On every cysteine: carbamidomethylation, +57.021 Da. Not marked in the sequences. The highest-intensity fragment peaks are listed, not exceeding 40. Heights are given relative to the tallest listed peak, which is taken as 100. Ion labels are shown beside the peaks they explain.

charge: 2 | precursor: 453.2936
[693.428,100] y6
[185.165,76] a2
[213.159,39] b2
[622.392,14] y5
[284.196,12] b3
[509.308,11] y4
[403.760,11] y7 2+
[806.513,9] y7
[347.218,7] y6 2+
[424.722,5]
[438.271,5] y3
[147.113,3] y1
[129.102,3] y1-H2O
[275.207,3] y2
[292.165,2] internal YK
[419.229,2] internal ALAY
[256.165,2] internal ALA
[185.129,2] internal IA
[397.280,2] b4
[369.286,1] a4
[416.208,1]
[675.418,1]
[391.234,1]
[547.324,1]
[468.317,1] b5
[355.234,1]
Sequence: VIALAYKK
Posterior probability: 0.99
Modified residues: none
Theoretical neutral mass: 904.5746 Da
Precursor mass error: -2.1 ppm
Intensity explained: 96%
Neutral mass: 904.573 Da
Residues the ladder does not order: none

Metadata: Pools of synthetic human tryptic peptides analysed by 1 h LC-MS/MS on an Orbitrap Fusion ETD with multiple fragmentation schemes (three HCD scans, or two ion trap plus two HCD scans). Experimental condition: run type: standard. The spectra were recorded with HCD fragmentation. The sample consists of synthetic peptides.